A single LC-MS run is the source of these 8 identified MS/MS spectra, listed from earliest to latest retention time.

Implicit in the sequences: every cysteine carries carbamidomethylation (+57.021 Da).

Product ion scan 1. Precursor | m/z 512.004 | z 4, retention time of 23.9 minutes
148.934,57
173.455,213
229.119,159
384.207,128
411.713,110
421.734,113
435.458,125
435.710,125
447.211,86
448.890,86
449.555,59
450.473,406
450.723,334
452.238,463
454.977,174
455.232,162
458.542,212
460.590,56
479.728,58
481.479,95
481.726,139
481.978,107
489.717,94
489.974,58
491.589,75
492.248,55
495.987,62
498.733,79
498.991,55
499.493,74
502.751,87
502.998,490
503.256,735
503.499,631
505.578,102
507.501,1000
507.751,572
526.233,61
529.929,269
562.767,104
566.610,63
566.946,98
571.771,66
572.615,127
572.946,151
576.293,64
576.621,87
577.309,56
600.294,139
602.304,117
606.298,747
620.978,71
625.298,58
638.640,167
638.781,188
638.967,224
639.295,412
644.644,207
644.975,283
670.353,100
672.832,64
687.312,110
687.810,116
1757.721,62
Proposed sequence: LDTQDKPTQDPSSATERR
Estimated confidence: high, 90%
Calculated mass: 2043.9821 Da
Matched intensity: 40%
Source protein: Rho guanine nucleotide exchange factor 19 (Arhgef19, Q8BWA8)
Protein positions: 267-284
Annotation:
452.238	y8++
672.832	y12++
448.890	y12+++
491.589	y13+++ +K
529.929	y14+++ +D
572.615	y15+++ +Q
606.298	y16+++ +T
454.977	y16++++
644.644	y17+++ +D
229.119	b2 +LD
571.771	b10++
562.767	b10-H2O++
507.501	parent-H2O++++
507.751	parent-NH3++++
455.232	y16++++ isotope
572.946	y15+++ isotope
644.975	y17+++ isotope

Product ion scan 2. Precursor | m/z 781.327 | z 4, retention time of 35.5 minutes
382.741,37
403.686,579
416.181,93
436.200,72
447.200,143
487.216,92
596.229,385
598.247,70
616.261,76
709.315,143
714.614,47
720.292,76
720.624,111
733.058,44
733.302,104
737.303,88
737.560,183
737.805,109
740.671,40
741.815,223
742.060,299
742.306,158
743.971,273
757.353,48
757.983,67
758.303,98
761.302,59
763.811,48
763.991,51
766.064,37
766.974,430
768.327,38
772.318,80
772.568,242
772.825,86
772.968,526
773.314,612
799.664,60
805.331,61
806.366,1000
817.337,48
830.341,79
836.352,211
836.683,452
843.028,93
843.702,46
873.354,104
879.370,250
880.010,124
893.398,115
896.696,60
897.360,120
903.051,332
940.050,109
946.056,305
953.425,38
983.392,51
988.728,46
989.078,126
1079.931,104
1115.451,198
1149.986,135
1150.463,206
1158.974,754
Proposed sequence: ASQEAEGCSHCPSNSRSPSEASPICTCR
Estimated confidence: very high, 99%
Calculated mass: 3121.2706 Da
Matched intensity: 63%
Source protein: Ephrin type-B receptor 1 (Ephb1, Q8CBF3)
Protein positions: 277-304
Annotation:
436.200	y3 +TCR
596.229	y4 +C
709.315	y5 +I
806.366	y6 +P
403.686	y6++
893.398	y7 +S
447.200	y7++
953.425	y17++
763.991	y20+++ +SHC
817.337	y21+++ +C
836.352	y22+++ +G
879.370	y23+++ +E
903.051	y24+++ +A
946.056	y25+++ +E
988.728	y26+++ +Q
416.181	b4
487.216	b5 +A
616.261	b6 +E
1079.931	b20++
720.292	b20+++
1115.451	b21++ +A
743.971	b21+++
1158.974	b22++ +S
772.968	b22+++
805.331	b23+++ +P
843.028	b24+++ +I
983.392	b27+++ +CTC
598.247	b6-H2O
1150.463	b22-NH3++
720.624	b20+++ isotope
836.683	y22+++ isotope

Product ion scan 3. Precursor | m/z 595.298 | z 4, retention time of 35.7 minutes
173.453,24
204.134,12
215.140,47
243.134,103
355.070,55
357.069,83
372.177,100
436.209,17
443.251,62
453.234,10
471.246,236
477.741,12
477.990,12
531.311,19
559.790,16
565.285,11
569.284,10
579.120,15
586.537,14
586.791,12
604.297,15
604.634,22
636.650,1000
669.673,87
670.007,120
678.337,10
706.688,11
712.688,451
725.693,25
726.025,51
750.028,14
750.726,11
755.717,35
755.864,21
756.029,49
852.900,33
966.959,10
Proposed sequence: LEEVPGGQGRPEAGRPASEAADGK
Estimated confidence: high, 90%
Calculated mass: 2377.1622 Da
Matched intensity: 83%
Annotation:
204.134	y2 +GK
565.285	y12++
678.337	y14++ +PE
604.297	y19+++
636.650	y20+++ +P
669.673	y21+++ +V
712.688	y22+++ +E
243.134	b2 +LE
372.177	b3 +E
471.246	b4 +V
725.693	b22+++
453.234	b4-H2O
215.140	a2
443.251	a4
604.634	y19+++ isotope
670.007	y21+++ isotope
726.025	b22+++ isotope

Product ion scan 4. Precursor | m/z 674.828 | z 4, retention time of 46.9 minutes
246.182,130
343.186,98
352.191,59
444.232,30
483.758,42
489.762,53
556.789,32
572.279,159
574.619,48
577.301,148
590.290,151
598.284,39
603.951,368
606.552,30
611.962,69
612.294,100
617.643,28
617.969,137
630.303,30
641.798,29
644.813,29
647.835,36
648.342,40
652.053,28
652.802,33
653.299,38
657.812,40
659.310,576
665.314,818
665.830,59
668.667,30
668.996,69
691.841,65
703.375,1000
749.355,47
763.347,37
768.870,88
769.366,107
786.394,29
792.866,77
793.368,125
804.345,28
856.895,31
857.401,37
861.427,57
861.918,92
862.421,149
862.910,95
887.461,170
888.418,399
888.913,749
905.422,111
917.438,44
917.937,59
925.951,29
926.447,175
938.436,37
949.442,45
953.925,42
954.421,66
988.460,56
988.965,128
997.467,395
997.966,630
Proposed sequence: RGSTTSIPSPQSDGGDPNQPDDRLAK
Estimated confidence: high, 90%
Calculated mass: 2695.2798 Da
Matched intensity: 55%
Source protein: Nucleotidyltransferase MB21D2 (Mb21d2, Q8C525)
Protein positions: 368-393
Annotation:
577.301	y10++
691.841	y13++ +GGD
749.355	y14++ +D
792.866	y15++ +S
856.895	y16++ +Q
905.422	y17++ +P
603.951	y17+++
997.467	y19++ +PS
665.314	y19+++
590.290	b6
703.375	b7 +I
352.191	b7++
887.461	b9 +PS
444.232	b9++
556.789	b11++ +PQ
988.460	y19-H2O++
572.279	b6-H2O
343.186	b7-H2O++
483.758	b10-H2O++
763.347	b16-H2O++
793.368	y15++ isotope
857.401	y16++ isotope
988.965	y19-H2O++ isotope
997.966	y19++ isotope

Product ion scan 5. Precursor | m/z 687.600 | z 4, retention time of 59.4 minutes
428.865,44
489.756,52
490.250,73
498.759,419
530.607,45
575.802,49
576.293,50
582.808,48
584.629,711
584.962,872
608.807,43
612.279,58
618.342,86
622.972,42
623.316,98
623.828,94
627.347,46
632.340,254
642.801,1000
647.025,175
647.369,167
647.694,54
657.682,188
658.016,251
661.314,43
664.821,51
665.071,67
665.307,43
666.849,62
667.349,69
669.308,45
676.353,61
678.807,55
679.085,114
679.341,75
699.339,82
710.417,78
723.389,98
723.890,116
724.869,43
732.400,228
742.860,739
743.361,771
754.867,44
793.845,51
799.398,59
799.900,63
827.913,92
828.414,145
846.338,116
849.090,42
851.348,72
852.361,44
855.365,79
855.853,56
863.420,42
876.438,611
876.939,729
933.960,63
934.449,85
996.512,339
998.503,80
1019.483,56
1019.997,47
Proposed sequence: KPISGVQGNDPGISLPQRDDGESQPR
Estimated confidence: high, 90%
Calculated mass: 2746.3634 Da
Matched intensity: 76%
Source protein: 182 kDa tankyrase-1-binding protein (Tnks1bp1, P58871)
Protein positions: 542-567
Annotation:
642.801	y11++
428.865	y11+++
699.339	y12++ +L
742.860	y13++ +S
799.398	y14++ +I
827.913	y15++ +G
876.438	y16++ +P
584.629	y16+++
933.960	y17++ +D
622.972	y17+++
1019.483	y19++ +GN
710.417	b7
996.512	b10 +GND
498.759	b10++
575.802	b12++ +PG
632.340	b13++ +I
732.400	b15++ +SL
489.756	b10-H2O++
490.250	b10-NH3++
623.828	b13-NH3++
666.849	b14-H2O++
667.349	b14-NH3++
723.389	b15-H2O++
723.890	b15-NH3++
612.279	internal-PQRDD
584.962	y16+++ isotope
743.361	y13++ isotope
799.900	y14++ isotope
828.414	y15++ isotope
876.939	y16++ isotope

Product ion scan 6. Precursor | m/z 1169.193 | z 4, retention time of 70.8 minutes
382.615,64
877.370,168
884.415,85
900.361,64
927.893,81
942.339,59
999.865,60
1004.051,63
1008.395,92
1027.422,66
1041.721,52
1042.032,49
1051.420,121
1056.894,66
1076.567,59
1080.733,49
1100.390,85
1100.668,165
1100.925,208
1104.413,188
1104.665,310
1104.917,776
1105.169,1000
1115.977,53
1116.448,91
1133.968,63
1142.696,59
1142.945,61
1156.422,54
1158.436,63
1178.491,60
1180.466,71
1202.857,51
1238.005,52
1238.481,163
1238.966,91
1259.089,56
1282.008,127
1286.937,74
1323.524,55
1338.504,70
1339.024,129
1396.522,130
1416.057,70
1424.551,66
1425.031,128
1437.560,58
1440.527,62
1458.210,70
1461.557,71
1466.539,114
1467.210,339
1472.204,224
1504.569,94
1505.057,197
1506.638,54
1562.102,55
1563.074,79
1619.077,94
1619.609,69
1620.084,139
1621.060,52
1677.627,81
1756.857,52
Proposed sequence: CVPGRWQCDYDNDCGDNSDEESCTPRPCSESEFSCANGR
Estimated confidence: high, 90%
Calculated mass: 4672.7373 Da
Matched intensity: 53%
Source protein: Prolow-density lipoprotein receptor-related protein 1 (Lrp1, Q91ZX7)
Protein positions: 3549-3587
Annotation:
1027.422	y9
877.370	y15++
927.893	y16++ +T
1051.420	y18++ +SC
1180.466	y20++ +EE
1238.005	y21++ +D
1338.504	y23++ +NS
1424.551	y25++ +GD
1504.569	y26++ +C
1562.102	y27++ +D
1041.721	y27+++
1619.077	y28++ +N
1472.204	y37+++
1104.413	y37++++
884.415	b7
1437.560	b11
942.339	b15++
999.865	b16++ +D
1056.894	b17++ +N
1100.390	b18++ +S
1286.937	b21++ +DEE
1416.057	y25-NH3++
1104.665	y37++++ isotope
1104.917	y37++++ 2nd isotope
1105.169	y37++++ 3rd isotope

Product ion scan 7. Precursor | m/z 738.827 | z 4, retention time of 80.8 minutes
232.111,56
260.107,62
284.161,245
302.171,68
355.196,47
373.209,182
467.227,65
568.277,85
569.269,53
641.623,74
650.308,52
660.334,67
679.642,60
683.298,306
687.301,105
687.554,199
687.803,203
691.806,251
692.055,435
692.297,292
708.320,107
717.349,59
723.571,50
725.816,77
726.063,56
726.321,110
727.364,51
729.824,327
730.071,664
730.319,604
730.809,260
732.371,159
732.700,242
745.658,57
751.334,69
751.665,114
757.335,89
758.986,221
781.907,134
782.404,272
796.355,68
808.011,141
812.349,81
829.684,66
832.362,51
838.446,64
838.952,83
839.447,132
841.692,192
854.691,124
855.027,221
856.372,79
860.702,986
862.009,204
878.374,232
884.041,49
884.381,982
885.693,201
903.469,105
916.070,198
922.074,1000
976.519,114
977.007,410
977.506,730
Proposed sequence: STLAGTFGGLQGDHAHEMENSEDTYER
Estimated confidence: high, 90%
Calculated mass: 2951.2628 Da
Matched intensity: 42%
Source protein: GTP-binding protein REM 2 (Rem2, Q8VEL9)
Protein positions: 129-155
Annotation:
467.227	y3 +YER
568.277	y4 +T
683.298	y5 +D
812.349	y6 +E
758.986	y20+++
808.011	y21+++ +F
841.692	y22+++ +T
860.702	y23+++ +G
884.381	y24+++ +A
922.074	y25+++ +L
691.806	y25++++
302.171	b3 +STL
373.209	b4 +A
757.335	b22+++
284.161	b3-H2O
355.196	b4-H2O
660.334	b7-H2O
717.349	b8-H2O
692.055	y25++++ isotope

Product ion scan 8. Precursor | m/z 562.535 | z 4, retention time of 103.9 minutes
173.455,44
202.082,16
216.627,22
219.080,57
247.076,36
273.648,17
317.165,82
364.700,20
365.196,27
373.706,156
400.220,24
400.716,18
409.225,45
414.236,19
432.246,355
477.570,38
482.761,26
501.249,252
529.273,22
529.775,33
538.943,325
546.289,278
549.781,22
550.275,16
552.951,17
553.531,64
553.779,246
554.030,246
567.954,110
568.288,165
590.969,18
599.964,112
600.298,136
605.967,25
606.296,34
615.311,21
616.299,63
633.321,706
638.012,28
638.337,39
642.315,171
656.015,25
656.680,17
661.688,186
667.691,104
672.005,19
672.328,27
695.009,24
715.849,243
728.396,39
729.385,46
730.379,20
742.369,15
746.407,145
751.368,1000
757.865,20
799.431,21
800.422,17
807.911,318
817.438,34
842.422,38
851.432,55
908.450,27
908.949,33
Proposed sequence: DMASFHERPIVFALSNPTSK
Estimated confidence: high, 90%
Calculated mass: 2246.1154 Da
Matched intensity: 79%
Source protein: NADP-dependent malic enzyme, mitochondrial (Me3, Q8BMF3)
Protein positions: 428-447
Annotation:
432.246	y4
216.627	y4++
546.289	y5 +N
273.648	y5++
633.321	y6 +S
317.165	y6++
746.407	y7 +L
373.706	y7++
817.438	y8 +A
409.225	y8++
482.761	y9++ +F
667.691	y18+++
247.076	b2 +DM
642.315	b11++
715.849	b12++ +F
477.570	b12+++
751.368	b13++ +A
501.249	b13+++
807.911	b14++ +L
538.943	b14+++
851.432	b15++ +S
567.954	b15+++
908.450	b16++ +N
605.967	b16+++
672.005	b18+++ +PT
414.236	y4-H2O
615.311	y6-H2O
616.299	y6-NH3
728.396	y7-H2O
729.385	y7-NH3
364.700	y7-H2O++
365.196	y7-NH3++
799.431	y8-H2O
800.422	y8-NH3
400.220	y8-H2O++
400.716	y8-NH3++
742.369	b13-H2O++
842.422	b15-H2O++
219.080	a2
202.082	internal-SN
568.288	b15+++ isotope
606.296	b16+++ isotope
908.949	b16++ isotope

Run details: Derived from Mus musculus. Experimental condition: run type: fraction series; strain: C57BL/6; material: cerebellum; extract: synaptosome fraction; treatment: DSSO cross-linking; fraction: SCX fraction 17. Protein digestion was performed with trypsin. The spectra come from LTQ Orbitrap Elite, and fragmentation was by CID.